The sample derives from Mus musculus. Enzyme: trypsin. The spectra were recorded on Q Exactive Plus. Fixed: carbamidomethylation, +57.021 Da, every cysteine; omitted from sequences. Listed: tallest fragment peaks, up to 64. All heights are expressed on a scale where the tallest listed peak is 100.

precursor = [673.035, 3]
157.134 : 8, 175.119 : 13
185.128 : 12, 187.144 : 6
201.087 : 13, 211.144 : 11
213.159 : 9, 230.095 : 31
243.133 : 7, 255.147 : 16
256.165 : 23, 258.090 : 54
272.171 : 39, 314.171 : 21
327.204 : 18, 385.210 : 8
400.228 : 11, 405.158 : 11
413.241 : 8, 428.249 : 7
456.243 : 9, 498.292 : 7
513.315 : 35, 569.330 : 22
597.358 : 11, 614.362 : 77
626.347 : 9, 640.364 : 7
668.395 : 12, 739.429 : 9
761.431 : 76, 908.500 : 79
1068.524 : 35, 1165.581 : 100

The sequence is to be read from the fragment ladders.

Neutral mass 2016.083 Da (precursor m/z 673.035, 3+).

y series, C-terminal residue first, counted from water plus a proton (19.018):
y1 175.119: +156.101 = R
y2 272.171: +97.052 = P
y3 400.228: +128.057 = Q
y4 513.315: +113.087 = L/I
y5 614.362: +101.047 = T
y6 761.431: +147.069 = F
y7 908.500: +147.069 = F
y8 1068.524: +160.024 = C(+57.02)
y9 1165.581: +97.057 = P
The whole peptide (MH+) lies 851.51 above the last y ion, matching an unassigned stretch

b-ion ladder, read starting at the N-terminus, from a single proton (1.007):
b(n) 256.165: +255.158 = a gap, perhaps R + V
b(n) 327.204: +71.039 = A
b(n) 456.243: +129.039 = E
b(n) 569.330: +113.087 = L/I
b(n) 668.395: +99.065 = V
b(n) 739.429: +71.034 = A

Given the precursor mass, the b ion at 739.429 and the y ion at 1165.581 break bonds that are 113.09 apart: L/I

The steps fix {255.158}AELVALPCFFTLQPR, where a mass stands for residues that they leave open. Mass does not tell L from I, so L stands for either.

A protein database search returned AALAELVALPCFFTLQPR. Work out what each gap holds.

AAL weighs 255.158, for the gap of 255.158.
The whole peptide comes to 2016.087 Da, against 2016.083 measured.

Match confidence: 0.99
Fragment matches:
157.13  AL-28 internal
175.12  y1
185.13  AL internal
201.09  AE internal
211.14  LP internal
213.16  LV internal
230.10  PC-28 internal
243.13  EL internal
255.15  y2-17
256.17  b3
258.09  PC internal
272.17  y2
314.17  LAE internal
327.20  b4
385.21  ALAE internal
400.23  y3
405.16  PCF internal
413.24  AELV internal
428.25  a5
456.24  b5
513.32  y4
569.33  b6
614.36  y5
668.40  b7
739.43  b8
761.43  y6
908.50  y7
1068.52  y8
1165.58  y9